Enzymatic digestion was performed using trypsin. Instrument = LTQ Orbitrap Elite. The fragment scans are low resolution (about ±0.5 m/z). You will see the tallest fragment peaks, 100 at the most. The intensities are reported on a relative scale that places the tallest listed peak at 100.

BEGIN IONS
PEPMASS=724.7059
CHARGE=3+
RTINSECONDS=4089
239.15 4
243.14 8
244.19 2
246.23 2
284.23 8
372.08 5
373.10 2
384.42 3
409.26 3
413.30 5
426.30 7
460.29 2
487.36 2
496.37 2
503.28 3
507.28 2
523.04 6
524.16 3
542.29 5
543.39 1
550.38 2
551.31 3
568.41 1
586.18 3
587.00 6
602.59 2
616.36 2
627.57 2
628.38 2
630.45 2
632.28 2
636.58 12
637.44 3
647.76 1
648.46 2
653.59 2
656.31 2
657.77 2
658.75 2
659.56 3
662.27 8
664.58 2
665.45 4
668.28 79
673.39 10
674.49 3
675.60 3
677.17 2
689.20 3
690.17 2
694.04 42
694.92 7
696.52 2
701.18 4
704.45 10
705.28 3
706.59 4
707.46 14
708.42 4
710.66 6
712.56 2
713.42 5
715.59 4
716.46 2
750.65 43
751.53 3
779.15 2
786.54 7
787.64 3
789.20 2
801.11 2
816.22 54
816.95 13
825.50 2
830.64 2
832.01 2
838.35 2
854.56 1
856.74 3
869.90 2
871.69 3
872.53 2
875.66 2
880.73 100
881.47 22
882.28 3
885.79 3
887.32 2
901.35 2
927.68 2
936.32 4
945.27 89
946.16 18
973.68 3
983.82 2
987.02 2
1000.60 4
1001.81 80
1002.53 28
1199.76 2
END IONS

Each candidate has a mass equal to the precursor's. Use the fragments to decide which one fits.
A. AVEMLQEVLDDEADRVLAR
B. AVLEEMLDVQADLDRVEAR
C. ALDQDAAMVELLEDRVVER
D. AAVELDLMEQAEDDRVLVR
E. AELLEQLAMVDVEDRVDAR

B: AVLEEMLDVQADLDRVEAR. Matching the b and y ions to the spectrum gives 7 for A, 22 for B, 5 for C, 6 for D and 5 for E.

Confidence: near certain, 99%
Fragment annotation: y15++ = 880.73, y16++ = 945.27, y17++ = 1001.81, y17+++ = 668.28, y14++ = 816.22, y13++ = 750.65, y12++ = 694.04, y11++ = 636.58, b6 = 673.39, b3 = 284.23, b7 = 786.54, y10++ = 587.00, y9++ = 523.04, b4 = 413.30, b5 = 542.29, b9 = 1000.60, b7 M+1 = 787.64, y8 = 973.68, b6 M+1 = 674.49, b5 M+1 = 543.39